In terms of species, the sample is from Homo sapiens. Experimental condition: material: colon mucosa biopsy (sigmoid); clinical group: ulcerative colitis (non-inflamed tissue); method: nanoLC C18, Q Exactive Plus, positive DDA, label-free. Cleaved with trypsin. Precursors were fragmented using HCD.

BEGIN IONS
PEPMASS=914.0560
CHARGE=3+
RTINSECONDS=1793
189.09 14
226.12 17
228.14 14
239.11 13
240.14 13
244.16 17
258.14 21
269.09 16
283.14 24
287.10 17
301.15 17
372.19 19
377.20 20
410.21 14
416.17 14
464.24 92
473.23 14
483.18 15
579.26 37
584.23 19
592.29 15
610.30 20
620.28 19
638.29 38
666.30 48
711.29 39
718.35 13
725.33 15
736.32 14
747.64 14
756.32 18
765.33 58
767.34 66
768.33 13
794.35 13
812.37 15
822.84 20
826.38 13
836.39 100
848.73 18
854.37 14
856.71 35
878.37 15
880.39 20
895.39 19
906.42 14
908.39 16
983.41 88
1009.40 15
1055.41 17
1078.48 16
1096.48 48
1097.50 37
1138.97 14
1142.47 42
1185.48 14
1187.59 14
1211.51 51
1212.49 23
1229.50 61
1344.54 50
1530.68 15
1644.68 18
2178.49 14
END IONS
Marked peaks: 377.20 -> y3 | 464.24 -> y4 | 579.26 -> y5 | 666.30 -> y6 | 767.34 -> y7 | 895.39 -> y8 | 1055.41 -> y9 | 1142.47 -> y10 | 1229.50 -> y11 | 1344.54 -> y12 | 765.33 -> y14++ | 1644.68 -> y15 | 822.84 -> y15++ | 856.71 -> y24+++ | 287.10 -> b4 | 638.29 -> b7 | 725.33 -> b8 | 854.37 -> b9 | 983.41 -> b10 | 1096.48 -> b11 | 1211.51 -> b12 | 756.32 -> b15++ | 1138.97 -> b22++ | 258.14 -> y2-H2O | 878.37 -> y8-NH3 | 1212.49 -> y11-NH3 | 269.09 -> b4-H2O | 620.28 -> b7-H2O | 1078.48 -> b11-H2O | 610.30 -> a7 | 908.39 -> precursor-NH3+++ | 189.09 -> internal-TS | 228.14 -> internal-GGI | 239.11 -> internal-TH | 301.15 -> internal-N(deam)GK | 483.18 -> internal-HSEE
Putative peptide: GDGGITHSEEIN(deam)GKDSSC(cam)QTSDSTEK
ID confidence: very high
Elemental formula: C106H170N32O51S | Mass error: +1.8 ppm | Matched intensity: 66% | Backbone bonds with an ion: 18 of 25 | Measured neutral mass: 2739.146 Da | Stretches of unproven order: G1-D2, I5-H7, G13-K14, T24-K26